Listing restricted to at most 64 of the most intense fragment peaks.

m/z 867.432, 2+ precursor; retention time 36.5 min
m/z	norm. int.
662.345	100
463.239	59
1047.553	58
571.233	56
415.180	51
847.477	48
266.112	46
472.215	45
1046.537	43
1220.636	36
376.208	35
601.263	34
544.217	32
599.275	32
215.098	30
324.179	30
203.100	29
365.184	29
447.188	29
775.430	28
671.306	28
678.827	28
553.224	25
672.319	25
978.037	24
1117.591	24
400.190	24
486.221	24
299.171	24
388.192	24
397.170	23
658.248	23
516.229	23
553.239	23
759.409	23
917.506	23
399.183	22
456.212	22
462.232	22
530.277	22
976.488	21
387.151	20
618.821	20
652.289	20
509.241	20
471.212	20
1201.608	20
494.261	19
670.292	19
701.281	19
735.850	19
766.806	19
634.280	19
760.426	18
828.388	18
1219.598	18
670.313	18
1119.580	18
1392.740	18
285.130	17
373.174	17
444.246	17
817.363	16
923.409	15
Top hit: VDEATTAEAALSLSEAR
Conf.: 0.99
Modified residues: none
Theoretical neutral mass: 1732.8479 Da
Explained intensity: 25%
Bond coverage: 8 of 16
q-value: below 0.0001
Observed mass: 1732.849 Da
Explained peaks: {"y6": 662.345, "b4": 415.180, "y10": 1046.537, "b6-H2O": 599.275, "y7": 775.430, "y11": 1117.591, "b4-H2O": 397.170, "b5": 516.229, "y9": 917.506, "y4": 462.232, "y12-NH3": 1201.608, "b7-H2O": 670.313, "int(TAEA)": 373.174, "b8": 817.363}

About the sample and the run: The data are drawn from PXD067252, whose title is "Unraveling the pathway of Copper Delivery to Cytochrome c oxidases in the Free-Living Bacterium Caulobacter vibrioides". The sample was obtained from Caulobacter vibrioides NA1000. The protease used was trypsin. The instrument used was timsTOF Pro.